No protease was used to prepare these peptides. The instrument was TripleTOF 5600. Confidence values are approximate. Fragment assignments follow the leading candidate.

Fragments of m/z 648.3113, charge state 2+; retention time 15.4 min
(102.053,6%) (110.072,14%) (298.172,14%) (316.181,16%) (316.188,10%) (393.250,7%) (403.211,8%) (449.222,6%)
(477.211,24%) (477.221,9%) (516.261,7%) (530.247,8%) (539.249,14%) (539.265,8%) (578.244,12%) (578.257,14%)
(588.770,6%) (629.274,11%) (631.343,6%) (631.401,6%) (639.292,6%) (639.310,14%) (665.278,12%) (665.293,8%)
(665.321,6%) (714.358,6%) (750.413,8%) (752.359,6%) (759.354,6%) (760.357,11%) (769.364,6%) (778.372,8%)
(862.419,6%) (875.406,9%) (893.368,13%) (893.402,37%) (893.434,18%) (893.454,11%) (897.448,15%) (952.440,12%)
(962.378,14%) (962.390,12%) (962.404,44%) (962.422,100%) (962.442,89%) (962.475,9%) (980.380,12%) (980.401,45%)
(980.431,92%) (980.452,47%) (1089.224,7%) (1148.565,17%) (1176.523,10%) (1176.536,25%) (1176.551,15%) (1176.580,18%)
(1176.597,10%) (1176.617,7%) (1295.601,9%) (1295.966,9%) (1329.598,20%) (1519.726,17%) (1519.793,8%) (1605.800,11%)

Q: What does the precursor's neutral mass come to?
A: 1294.608 Da, i.e. (m/z − 1.00728) × 2.

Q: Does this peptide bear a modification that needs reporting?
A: Yes. To report: cyclisation to pyroglutamate on the N-terminus.

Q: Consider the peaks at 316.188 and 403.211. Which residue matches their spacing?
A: The separation is 87.023, consistent with serine (S) at residue mass 87.032.

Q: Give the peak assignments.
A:
316.188 → y3+ +PVT
403.211 → y4+ +S
631.343 → y6+ +LD
477.211 → b4+
578.257 → b5+ +T
665.293 → b6+ +S
778.372 → b7+ +L
893.402 → b8+ +D
980.431 → b9+ +S
539.249 → b10++ +P
1176.551 → b11+ +V
588.770 → b11++
102.053 → y1-H2O+
298.172 → y3-H2O+
760.357 → b7-H2O+
875.406 → b8-H2O+
962.422 → b9-H2O+
530.247 → b10-H2O++
449.222 → a4+
952.440 → a9+
1148.565 → a11+
639.310 → parent-H2O++
1295.601 → parent+
110.072 → immonium H

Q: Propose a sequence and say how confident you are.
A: [Gln->pyro-Glu]-QVEHTSLDSPVT
Chance of being right: 0.99

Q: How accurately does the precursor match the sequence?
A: m/z calculated: 648.3093. Resulting error: +3.0 ppm.

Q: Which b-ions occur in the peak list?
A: b4, b5, b6, b7, b8, b9, b10 and b11.